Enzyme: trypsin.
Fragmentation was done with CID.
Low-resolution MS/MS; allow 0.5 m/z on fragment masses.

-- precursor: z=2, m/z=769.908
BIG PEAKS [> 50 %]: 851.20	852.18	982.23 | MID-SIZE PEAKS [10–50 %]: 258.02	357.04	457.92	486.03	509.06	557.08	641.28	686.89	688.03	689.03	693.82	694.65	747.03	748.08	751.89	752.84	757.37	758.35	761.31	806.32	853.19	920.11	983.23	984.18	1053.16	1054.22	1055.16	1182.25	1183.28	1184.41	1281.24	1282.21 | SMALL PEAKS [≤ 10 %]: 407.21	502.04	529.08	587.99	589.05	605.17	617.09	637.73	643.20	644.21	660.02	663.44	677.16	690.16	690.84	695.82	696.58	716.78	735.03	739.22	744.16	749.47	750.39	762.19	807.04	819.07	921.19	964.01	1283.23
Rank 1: WAVEAMPTFVFLK (secure, 99%)
Modifications: none; Explained intensity: 51%; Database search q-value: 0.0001; Measured neutral mass: 1537.801 Da
Peak labels: 851.20 -> y(7), 852.18 -> y(7) isotope, 982.23 -> y(8), 688.03 -> b(6), 983.23 -> y(8) isotope, 1182.25 -> y(10), 1183.28 -> y(10) isotope, 1053.16 -> y(9), 557.08 -> b(5), 641.28 -> y(11)^2+, 357.04 -> b(3), 486.03 -> b(4), 1281.24 -> y(11), 258.02 -> b(2), 457.92 -> a(4), 407.21 -> y(3), 529.08 -> a(5), 660.02 -> a(6)